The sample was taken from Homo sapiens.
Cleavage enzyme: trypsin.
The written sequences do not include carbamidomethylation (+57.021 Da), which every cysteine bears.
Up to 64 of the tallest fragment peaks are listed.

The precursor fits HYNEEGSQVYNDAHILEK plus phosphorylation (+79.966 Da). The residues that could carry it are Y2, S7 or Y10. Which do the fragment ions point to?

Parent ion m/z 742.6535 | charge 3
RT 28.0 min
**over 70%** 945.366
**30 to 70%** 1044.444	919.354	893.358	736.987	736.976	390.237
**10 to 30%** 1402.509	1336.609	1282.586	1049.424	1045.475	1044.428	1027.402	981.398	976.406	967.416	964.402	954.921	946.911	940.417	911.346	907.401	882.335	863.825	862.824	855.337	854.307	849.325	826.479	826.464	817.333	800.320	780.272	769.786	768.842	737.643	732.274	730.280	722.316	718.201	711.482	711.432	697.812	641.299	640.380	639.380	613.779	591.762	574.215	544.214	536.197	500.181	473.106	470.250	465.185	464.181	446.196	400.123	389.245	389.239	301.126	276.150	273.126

With the modification on Y10 there is a fit to y10^2+ at 641.299, b8 at 945.366 and b9 at 1044.444; with it on S7 there is not. Supporting ion data: b4 at 544.214, b8 at 945.366 and b9 at 1044.444. Fit: Y10, not Y2. The modification is assigned to Y10: HYNEEGSQVY[Phospho]NDAHILEK.

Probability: 0.99
Ions assigned:
276.150: y2
301.126: b2
389.239: y3
464.181: b8-H2O^2+
470.250: y8^2+
473.106: internal Y[Phospho]ND
536.197: internal YNEE
544.214: b4
591.762: y9^2+
639.380: y5
641.299: y10^2+
730.280: b6
736.976: precursor-NH3^3+
768.842: y13-NH3^2+
854.307: b14-NH3^2+
862.824: b14^2+
919.354: b15^2+
945.366: b8
954.921: y16-NH3^2+
1027.402: b9-NH3
1044.444: b9